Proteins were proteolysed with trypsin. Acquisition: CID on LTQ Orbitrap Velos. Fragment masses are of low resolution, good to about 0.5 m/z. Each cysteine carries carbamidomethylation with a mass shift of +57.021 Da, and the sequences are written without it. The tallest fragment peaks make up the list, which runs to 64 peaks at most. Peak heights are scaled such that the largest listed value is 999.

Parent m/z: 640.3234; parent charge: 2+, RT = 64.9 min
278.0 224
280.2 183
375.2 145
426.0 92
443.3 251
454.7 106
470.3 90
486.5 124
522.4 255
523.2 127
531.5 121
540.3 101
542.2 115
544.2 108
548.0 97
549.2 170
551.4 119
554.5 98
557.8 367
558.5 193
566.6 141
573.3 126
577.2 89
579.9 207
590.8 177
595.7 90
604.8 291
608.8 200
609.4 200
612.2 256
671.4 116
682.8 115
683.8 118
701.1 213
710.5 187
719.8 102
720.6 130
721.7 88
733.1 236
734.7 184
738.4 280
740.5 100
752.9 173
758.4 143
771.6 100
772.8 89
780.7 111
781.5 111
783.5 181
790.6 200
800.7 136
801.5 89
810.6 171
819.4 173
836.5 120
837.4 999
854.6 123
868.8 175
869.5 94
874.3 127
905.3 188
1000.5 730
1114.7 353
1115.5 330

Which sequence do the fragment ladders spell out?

The 2+ precursor at m/z 640.3234 corresponds to a neutral mass of 1278.632 Da.

y series, read from the C-terminus, beginning at water plus a proton (19.018):
y2 280.2: +261.2 = a gap (could be C(+57.02) + T, or F + N, or M(+15.99) + N, in either order)
y3 443.3: +163.1 = Y
y4 542.2: +98.9 = V
y5 671.4: +129.2 = E
y6 758.4: +87.0 = S
y7 905.3: +146.9 = F
Last y -> MH+ (whole peptide): 374.3 = a gap that this step does not resolve

b ladder (N-terminus first), start = proton (1.007):
b? 375.2: +374.2 = a gap that this step does not resolve
b? 522.4: +147.2 = F
b? 609.4: +87.0 = S
b? 738.4: +129.0 = E
b? 837.4: +99.0 = V
b? 1000.5: +163.1 = Y
b? 1114.7: +114.2 = N
Spacing between the final b ion and MH+ minus water: 146.9 = F

So far the sequence reads {374.2}FSEVYNF, with masses in place of the unread parts.

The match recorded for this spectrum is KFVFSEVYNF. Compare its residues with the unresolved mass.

Gap 374.2 -> KFV (374.232)
Peptide mass: 1278.628 Da (calculated).

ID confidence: secure
Fragment matches:
280.2 → y2
375.2 → b3
443.3 → y3
522.4 → b4
542.2 → y4
557.8 → b9(2+)
609.4 → b5
671.4 → y5
738.4 → b6
758.4 → y6
837.4 → b7
905.3 → y7
1000.5 → b8
1114.7 → b9